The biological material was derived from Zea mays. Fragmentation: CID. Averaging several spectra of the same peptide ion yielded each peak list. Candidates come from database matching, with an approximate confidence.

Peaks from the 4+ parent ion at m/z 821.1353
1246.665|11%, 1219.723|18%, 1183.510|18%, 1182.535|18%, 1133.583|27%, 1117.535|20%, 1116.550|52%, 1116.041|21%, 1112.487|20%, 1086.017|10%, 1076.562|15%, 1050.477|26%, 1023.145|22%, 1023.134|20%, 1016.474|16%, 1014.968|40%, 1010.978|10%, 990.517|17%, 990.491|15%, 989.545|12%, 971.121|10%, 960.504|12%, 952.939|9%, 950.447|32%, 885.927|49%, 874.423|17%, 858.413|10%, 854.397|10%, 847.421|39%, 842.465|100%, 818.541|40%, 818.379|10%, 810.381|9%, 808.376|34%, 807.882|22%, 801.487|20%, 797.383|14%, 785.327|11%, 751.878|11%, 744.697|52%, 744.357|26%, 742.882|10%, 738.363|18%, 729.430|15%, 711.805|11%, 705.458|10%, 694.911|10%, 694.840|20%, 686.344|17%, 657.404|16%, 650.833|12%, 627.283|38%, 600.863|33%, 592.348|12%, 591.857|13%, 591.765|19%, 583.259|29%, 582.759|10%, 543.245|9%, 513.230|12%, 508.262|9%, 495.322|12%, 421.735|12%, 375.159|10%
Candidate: DVVSSHLDGGGSAAEEGVEDAFELLHEINER
Assignment confidence: 90%
Alternatives: nothing close
PTMs: none
Calculated monoisotopic mass: 3280.5120 Da
Explained intensity: 28%
Residues the ladder does not order: D1-V2, V3-L7, G9-S12, G17-V18, E19-L25, H26-R31
Annotation:
1246.665|11% [unknown], 1219.723|18% [unknown], 1183.510|18% [unknown], 1182.535|18% [b13], 1133.583|27% [unknown], 1117.535|20% [unknown], 1116.550|52% [unknown], 1116.041|21% [unknown], 1112.487|20% [unknown], 1086.017|10% [y19^2+], 1076.562|15% [unknown], 1050.477|26% [y18^2+], 1023.145|22% [y29^3+], 1023.134|20% [unknown], 1016.474|16% [unknown], 1014.968|40% [y17^2+], 1010.978|10% [unknown], 990.517|17% [unknown], 990.491|15% [unknown], 989.545|12% [unknown], 971.121|10% [unknown], 960.504|12% [unknown], 952.939|9% [unknown], 950.447|32% [y16^2+], 885.927|49% [y15^2+], 874.423|17% [unknown], 858.413|10% [unknown], 854.397|10% [unknown], 847.421|39% [unknown], 842.465|100% [unknown], 818.541|40% [unknown], 818.379|10% [unknown], 810.381|9% [y23^3+], 808.376|34% [y13^2+ isotope], 807.882|22% [y13^2+], 801.487|20% [unknown], 797.383|14% [y6], 785.327|11% [unknown], 751.878|11% [unknown], 744.697|52% [unknown], 744.357|26% [unknown], 742.882|10% [unknown], 738.363|18% [b7], 729.430|15% [unknown], 711.805|11% [unknown], 705.458|10% [unknown], 694.911|10% [unknown], 694.840|20% [unknown], 686.344|17% [unknown], 657.404|16% [unknown], 650.833|12% [unknown], 627.283|38% [b14^2+], 600.863|33% [unknown], 592.348|12% [unknown], 591.857|13% [unknown], 591.765|19% [b13^2+], 583.259|29% [unknown], 582.759|10% [b13-H2O^2+], 543.245|9% [unknown], 513.230|12% [unknown], 508.262|9% [unknown], 495.322|12% [unknown], 421.735|12% [unknown], 375.159|10% [unknown]